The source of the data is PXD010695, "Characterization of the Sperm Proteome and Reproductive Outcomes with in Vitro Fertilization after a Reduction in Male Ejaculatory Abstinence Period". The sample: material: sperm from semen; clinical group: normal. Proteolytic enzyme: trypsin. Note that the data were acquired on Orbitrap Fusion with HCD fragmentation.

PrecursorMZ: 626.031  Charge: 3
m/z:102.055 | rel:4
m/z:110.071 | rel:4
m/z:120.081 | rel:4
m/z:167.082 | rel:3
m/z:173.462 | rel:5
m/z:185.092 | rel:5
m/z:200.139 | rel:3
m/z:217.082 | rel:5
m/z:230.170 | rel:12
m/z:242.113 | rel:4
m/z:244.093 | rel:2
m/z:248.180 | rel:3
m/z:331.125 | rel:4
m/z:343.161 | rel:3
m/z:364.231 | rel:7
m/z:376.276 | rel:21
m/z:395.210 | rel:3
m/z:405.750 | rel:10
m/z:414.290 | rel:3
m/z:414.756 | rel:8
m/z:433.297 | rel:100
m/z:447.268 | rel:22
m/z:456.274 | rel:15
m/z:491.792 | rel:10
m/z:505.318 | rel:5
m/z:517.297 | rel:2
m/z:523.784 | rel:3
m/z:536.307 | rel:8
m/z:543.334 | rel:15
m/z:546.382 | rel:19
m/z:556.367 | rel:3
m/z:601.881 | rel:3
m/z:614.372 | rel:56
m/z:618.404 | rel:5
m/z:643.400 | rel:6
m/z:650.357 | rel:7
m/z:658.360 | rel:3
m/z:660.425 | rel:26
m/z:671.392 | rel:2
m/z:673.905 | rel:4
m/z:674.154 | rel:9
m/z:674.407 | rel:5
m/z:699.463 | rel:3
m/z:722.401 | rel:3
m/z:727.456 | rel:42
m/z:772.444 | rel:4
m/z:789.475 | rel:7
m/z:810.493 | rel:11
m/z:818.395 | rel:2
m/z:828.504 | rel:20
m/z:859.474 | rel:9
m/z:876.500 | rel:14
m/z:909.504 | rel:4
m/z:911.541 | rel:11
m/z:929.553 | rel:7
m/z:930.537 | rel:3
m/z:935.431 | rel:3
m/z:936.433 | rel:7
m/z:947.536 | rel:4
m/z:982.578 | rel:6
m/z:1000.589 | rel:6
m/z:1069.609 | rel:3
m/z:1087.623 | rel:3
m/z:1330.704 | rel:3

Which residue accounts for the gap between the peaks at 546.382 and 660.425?
The observed gap, 114.043, agrees with the residue mass of asparagine (N), 114.043.

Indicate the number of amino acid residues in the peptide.
The peptide is 14 residues long.

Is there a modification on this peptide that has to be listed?
Yes, specifically a TMT 6/10/11-plex tag on the N-terminus and a TMT 6/10/11-plex tag on K14.

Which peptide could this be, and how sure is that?
(tmt)-ALEAITTASENIGK(tmt)
ID confidence: secure, 99%

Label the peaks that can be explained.
433.30 y2 | 614.37 b4 | 727.46 b5 | 660.43 y4 | 376.28 y1 | 828.50 b6 | 546.38 y3 | 543.33 b3 | 876.50 y6 | 230.17 whole tag | 911.54 b7-H2O | 810.49 b6-H2O | 859.47 y6-NH3 | 929.55 b7 | 982.58 b8-H2O | 1000.59 b8 | 643.40 y4-NH3 | 217.08 SE internal | 331.13 SEN internal | 947.54 y7 | 772.44 y5-NH3 | 102.06 imm E | 699.46 a5 | 1069.61 b9-H2O | 1087.62 b9 | 1330.70 b11 | 414.29 b2 | 244.09 EN internal

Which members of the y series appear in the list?
y1, y2, y3, y4, y6 and y7.

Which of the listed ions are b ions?
b2, b3, b4, b5, b6, b7, b8, b9 and b11.

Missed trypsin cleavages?
None were missed.

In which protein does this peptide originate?
Cilia- and flagella-associated protein 69 (CFAP69, A5D8W1), residues 781 to 794.